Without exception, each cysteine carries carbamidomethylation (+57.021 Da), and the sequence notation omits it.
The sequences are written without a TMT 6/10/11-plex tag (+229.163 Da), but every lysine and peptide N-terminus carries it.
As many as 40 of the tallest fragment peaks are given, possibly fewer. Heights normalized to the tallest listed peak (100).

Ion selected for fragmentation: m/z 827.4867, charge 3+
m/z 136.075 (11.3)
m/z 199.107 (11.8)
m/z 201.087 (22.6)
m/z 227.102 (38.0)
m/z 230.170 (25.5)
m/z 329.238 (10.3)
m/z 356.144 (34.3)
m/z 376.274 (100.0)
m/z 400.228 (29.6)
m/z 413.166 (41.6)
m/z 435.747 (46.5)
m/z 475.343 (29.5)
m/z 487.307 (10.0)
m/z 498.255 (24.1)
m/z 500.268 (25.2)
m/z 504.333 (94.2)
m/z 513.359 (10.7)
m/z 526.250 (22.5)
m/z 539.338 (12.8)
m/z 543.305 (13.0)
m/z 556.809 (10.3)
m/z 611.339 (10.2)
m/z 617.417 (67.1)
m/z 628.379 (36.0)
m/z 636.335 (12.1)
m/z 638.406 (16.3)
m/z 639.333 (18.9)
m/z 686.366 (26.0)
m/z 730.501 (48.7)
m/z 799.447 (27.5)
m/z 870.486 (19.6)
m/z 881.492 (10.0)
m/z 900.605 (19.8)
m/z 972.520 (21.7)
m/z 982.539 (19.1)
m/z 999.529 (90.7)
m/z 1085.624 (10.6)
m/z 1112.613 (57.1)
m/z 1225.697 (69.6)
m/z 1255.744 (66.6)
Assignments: 199.107 int(PE-28), 201.087 int(AE), 227.102 int(PE), 230.170 tag ion, 329.238 b1, 356.144 int(PEE), 376.274 y1, 413.166 int(PEEG), 487.307 y2-17, 504.333 y2, 526.250 int(PEEGI), 617.417 y3, 628.379 y9(2+), 639.333 int(PEEGIL), 686.366 b4, 730.501 y4, 799.447 b5, 870.486 b6, 900.605 y6, 999.529 b7, 1112.613 b8, 1225.697 b9, 1255.744 y9
Assignment: VNQDLAEIIPEEGILIQK, 99%
Mods: only the fixed ones; Calculated mass: 2479.4303 Da; Mass error: +3.2 ppm; Intensity explained: 75%; Cleavages seen: 12 of 17; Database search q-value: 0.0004; Organism: Oceanidesulfovibrio marinus; Order not fixed by the main ion series: N2-D4, P10-E12, G13-I14

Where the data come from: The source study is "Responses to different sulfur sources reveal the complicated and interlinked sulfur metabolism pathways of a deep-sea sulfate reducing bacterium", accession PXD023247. Material from Oceanidesulfovibrio marinus was analysed. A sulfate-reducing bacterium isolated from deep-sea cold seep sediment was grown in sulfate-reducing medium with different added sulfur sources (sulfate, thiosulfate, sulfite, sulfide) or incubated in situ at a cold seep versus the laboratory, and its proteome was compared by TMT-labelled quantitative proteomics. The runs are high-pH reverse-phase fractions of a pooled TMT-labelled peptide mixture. Experimental condition: run type: fraction series; strain: CS1; material: cells. The digest was prepared with trypsin. Instrument and fragmentation method: Q Exactive Plus, HCD.